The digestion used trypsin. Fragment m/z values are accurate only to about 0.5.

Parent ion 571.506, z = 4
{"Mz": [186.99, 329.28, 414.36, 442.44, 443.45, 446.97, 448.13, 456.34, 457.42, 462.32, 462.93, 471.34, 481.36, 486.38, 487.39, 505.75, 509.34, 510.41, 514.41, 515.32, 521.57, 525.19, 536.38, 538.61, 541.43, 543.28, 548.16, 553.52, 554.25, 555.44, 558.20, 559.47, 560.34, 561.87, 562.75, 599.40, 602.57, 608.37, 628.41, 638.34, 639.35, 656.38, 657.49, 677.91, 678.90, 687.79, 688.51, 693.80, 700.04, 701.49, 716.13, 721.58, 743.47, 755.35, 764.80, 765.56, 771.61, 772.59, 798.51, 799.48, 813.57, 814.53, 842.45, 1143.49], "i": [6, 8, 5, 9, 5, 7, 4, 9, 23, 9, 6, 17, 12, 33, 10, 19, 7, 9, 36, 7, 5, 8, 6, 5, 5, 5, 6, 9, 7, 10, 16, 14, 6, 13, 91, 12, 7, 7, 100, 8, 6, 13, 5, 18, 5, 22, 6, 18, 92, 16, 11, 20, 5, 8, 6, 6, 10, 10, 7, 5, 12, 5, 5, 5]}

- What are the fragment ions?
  {"628.41": "y10 2+", "721.58": "y12 2+ +SV", "481.36": "y12 3+", "764.80": "y13 2+ +S", "510.41": "y13 3+", "700.04": "y17 3+", "186.99": "b2 +GE", "608.37": "b5 +YEE", "755.35": "b6 +F", "842.45": "b7 +S", "1143.49": "b10 +SVD", "561.87": "y9-H2O 2+", "505.75": "b9-H2O 2+", "514.41": "y8 2+ or b9 2+", "559.47": "y14 3+ or y4"}

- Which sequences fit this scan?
  GEYEEFSSVDIPSFHHQM[+15.9949]K
Certainty: 0.98

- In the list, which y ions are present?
  y10, y12, y13 and y17.